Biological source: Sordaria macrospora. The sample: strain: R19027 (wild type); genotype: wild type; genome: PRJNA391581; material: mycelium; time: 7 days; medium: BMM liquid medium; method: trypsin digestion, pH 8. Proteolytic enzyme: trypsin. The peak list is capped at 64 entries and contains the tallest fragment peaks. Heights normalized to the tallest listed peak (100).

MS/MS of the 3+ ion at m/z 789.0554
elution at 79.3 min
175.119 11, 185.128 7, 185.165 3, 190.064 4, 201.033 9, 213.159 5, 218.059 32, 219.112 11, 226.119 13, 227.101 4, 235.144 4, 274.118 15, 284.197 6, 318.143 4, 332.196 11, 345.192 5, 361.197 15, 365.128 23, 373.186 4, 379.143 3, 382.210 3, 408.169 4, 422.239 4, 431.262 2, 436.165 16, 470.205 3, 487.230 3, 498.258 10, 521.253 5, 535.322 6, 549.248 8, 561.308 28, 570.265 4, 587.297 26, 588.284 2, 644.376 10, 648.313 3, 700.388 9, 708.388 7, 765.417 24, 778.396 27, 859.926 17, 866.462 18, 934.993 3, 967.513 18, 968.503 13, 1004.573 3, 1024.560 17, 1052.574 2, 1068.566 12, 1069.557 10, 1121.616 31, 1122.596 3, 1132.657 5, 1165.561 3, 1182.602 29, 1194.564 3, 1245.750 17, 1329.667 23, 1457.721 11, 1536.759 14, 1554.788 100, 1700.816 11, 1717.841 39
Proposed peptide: GC[+57.0215]FALVYPGAFNTTTGPLHWR
P(correct): 0.99
Elemental formula: C110H157N29O28S; Monoisotopic mass: 2364.1474 Da; Backbone bonds with an ion: 17 of 20; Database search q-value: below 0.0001; Species: Sordaria macrospora; Neutral mass: 2364.144 Da; Order not shown by the fragments: G1-C2, G9-A10, P17-L18
Fragment matches: y1+ = 175.119; y2+ = 361.197; y3+ = 498.258; y5+ = 708.388; y6+ = 765.417; y7+ = 866.462; y8+ = 967.513; y9+ = 1068.566; y10+ = 1182.602; y11+ = 1329.667; y13+ = 1457.721; y14+ = 1554.788; y15+ = 1717.841; b2+ = 218.059; b3+ = 365.128; b4+ = 436.165; b5+ = 549.248; b6+ = 648.313; y14-H2O+ = 1536.759; y15-NH3+ = 1700.816; b11-H2O+ = 1165.561; a2+ = 190.064; a4+ = 408.169; a5+ = 521.253; internal AL = 185.128; internal LV-CO = 185.165; internal LV = 213.159; internal FA = 219.112; internal PGA = 226.119; internal ALV = 284.197; internal YPG = 318.143; internal FAL = 332.196; internal PGAF = 373.186; internal C[+57.0215]FA = 379.143; internal FALV = 431.262; internal PGAFN = 487.230
Likely co-fragmented peptide: LKPGQVPLPTTLPPNLIPPSMR/3 at m/z 789.46, with y5+ = 587.297; y9+ = 1024.560; y10+ = 1121.616; b12+ = 1245.750